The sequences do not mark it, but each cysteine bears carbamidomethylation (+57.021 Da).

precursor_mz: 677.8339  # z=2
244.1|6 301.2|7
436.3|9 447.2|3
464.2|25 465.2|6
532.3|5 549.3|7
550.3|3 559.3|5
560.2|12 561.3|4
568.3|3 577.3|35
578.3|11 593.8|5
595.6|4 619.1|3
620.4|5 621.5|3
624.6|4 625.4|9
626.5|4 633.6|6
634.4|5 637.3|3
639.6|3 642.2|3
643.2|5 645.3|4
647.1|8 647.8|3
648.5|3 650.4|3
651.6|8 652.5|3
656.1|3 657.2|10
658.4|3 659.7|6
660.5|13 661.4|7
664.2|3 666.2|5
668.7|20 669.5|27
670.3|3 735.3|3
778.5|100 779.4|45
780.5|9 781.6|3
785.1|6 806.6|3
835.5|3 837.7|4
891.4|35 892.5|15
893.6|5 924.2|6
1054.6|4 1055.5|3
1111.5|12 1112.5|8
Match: NEGYIPSNYVAK
Confidence in the match: 90%
Close rivals: n/a
PTMs: none | Chemical formula: C61H91N15O20 | Theoretical neutral mass: 1353.6565 Da | Precursor mass error: -2.4 ppm | Neutral mass: 1353.653 Da | Order taken from the database: N1-E2, P6-K12
Fragment annotation:
  778.5 y7
  779.4 y7 13C
  577.3 b5
  891.4 y8
  464.2 b4
  668.7 p-H2O++
  892.5 y8 13C
  560.2 b5-NH3
  1111.5 y10
  578.3 b5 13C
  657.2 b6-NH3
  436.3 a4
  1112.5 y10 13C
  301.2 b3
  549.3 a5
  244.1 b2
  465.2 b4 13C
  559.3 b5-H2O
  1054.6 y9
  561.3 b5-NH3 13C
  658.4 b6-NH3 13C
  447.2 b4-NH3
  1055.5 y9 13C

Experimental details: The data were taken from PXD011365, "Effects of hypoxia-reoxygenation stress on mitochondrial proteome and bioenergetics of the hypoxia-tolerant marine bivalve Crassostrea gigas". Sample from Magallana gigas. Recorded for this sample: material: gill mitochondria; extract: phosphoprotein-enriched mitochondrial proteins. The protease here was trypsin. MS2 resolution: low (0.5 m/z tolerance).